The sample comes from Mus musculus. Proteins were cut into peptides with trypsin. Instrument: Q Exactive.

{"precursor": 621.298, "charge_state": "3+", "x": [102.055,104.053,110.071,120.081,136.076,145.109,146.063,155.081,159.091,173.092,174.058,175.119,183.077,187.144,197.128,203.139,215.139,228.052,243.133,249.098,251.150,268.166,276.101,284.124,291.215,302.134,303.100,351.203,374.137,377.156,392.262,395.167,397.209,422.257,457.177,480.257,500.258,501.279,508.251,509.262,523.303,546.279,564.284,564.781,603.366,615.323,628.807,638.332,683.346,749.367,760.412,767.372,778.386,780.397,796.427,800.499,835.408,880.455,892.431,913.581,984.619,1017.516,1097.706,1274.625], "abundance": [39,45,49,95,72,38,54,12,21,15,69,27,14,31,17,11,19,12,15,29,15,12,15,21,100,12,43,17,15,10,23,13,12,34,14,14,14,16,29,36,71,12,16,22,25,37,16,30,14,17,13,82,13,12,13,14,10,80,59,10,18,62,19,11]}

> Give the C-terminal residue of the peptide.
Lysine, K.

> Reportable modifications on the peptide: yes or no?
Yes. To be listed: acetylation on the N-terminus and an iTRAQ 4-plex tag on K14.

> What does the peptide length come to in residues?
14 residues long.

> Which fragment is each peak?
291.215 y1 +K[iTRAQ4plex], 422.257 y2 +M, 523.303 y3 +T, 638.332 y4 +D, 767.372 y5 +E, 880.455 y6 +L, 1017.516 y7 +H, 509.262 y7(2+), 1274.625 y9 +EQ, 780.397 y12(2+) +ATL, 174.058 b1 +[Acetyl]-M, 303.100 b2 +E, 374.137 b3 +A, 749.367 y5-H2O, 500.258 y7-H2O(2+), 564.284 y8-H2O(2+), 564.781 y8-NH3(2+), 628.807 y9-H2O(2+), 457.177 b4-H2O, 146.063 a1, 155.081 AT-H2O internal, 173.092 AT internal, 187.144 TL-CO internal, 197.128 TL-H2O internal, 215.139 TL internal, 243.133 LE internal, 251.150 HL internal, 284.124 EAT-H2O internal, 302.134 EAT internal, 377.156 EQH-H2O internal, 395.167 EQH internal, 508.251 LEQH internal, 102.055 E immonium, 104.053 M immonium, 110.071 H immonium, 145.109 whole tag

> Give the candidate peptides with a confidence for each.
{"[Acetyl]-MEATLEQHLEDTMK[iTRAQ4plex]": "99%"}

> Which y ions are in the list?
y1, y2, y3, y4, y5, y6, y7, y9 and y12.

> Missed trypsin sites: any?
Missed cleavages: none.

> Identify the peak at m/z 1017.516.
Peak at m/z 1017.516, assigned y7: the last 7 residues (HLEDTMK), charge 1+.

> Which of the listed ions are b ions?
b1, b2 and b3.